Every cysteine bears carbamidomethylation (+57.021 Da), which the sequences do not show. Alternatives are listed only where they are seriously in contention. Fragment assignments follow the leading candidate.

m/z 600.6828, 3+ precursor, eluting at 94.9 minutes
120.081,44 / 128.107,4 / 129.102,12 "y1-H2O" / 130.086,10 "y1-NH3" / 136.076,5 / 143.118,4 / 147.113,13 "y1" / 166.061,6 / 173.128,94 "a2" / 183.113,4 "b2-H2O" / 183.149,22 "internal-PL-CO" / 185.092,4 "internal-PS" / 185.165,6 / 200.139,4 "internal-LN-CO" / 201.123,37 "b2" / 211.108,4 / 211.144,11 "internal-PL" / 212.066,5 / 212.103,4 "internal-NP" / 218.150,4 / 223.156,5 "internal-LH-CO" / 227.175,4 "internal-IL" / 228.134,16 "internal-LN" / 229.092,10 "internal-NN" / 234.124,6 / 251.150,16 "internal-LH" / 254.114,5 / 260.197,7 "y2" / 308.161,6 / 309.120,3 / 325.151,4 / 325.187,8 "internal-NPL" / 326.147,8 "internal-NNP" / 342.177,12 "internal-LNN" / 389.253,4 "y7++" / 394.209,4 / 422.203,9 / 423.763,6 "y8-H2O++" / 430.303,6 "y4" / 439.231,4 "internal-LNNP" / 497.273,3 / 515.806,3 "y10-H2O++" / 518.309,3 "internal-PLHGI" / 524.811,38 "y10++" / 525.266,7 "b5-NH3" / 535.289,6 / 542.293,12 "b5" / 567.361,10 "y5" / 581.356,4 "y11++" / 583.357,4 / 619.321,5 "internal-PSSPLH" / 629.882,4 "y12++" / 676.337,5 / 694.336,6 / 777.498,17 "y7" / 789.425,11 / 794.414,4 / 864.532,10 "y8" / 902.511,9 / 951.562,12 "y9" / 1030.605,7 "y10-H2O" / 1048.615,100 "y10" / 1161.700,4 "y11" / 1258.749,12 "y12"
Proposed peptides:
- SILNNPLPSSPLHGILK - 99%
Chemical formula: C82H138N22O23; Share of listed intensity explained: 77%; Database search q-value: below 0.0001; Taxon: Trichoplusia ni; Observed mass: 1799.027 Da; Order taken from the database: S1-I2, L3-N5, P11-L12, G14-I15

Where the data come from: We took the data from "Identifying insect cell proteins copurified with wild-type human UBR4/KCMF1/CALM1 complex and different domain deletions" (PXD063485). The sample was taken from Trichoplusia ni. Complexes overexpressed in High Five cells, purified by HisTrap and size-exclusion chromatography; in-solution urea denaturation, DTT/IAA, digestion with trypsin, LysC or AspN (semi-specific N-terminal search); Orbitrap Exploris 480. The sample: strain: High Five cells; material: purified recombinant human UBR4/KCMF1/CALM1 complex with copurified insect proteins; extract: HisTrap affinity and size-exclusion purification. The proteins were cleaved with trypsin. The instrument was Orbitrap Exploris 480, and the fragmentation method was HCD.